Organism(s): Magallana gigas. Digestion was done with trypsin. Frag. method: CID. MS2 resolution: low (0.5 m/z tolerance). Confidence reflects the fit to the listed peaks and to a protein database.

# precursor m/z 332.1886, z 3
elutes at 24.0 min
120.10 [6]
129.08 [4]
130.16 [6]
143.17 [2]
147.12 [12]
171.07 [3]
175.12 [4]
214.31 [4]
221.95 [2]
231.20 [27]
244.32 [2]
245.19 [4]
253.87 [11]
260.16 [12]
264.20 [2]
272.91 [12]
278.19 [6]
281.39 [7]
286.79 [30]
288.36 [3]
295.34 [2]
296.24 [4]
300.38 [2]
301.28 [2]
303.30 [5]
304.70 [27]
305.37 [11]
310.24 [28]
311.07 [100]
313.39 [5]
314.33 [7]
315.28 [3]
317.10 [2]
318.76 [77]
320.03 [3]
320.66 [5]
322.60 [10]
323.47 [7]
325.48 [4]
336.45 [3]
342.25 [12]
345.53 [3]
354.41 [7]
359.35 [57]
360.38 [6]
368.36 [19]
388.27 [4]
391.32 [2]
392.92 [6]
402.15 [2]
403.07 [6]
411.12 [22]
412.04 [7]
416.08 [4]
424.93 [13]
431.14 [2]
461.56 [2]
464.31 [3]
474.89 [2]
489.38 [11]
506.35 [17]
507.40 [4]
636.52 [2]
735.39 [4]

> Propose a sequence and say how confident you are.
GRQFM(ox)VLK (secure, 99%)

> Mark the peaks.
318.76 b5(2+) | 359.35 y3 | 368.36 b6(2+) | 506.35 y4 | 424.93 b7(2+) | 147.12 y1 | 260.16 y2 | 342.25 b3 | 253.87 y4(2+) | 489.38 b4 | 314.33 a3 | 360.38 y3 13C | 120.10 imm F | 130.16 y1-NH3 | 735.39 b6 | 507.40 y4 13C | 214.31 b2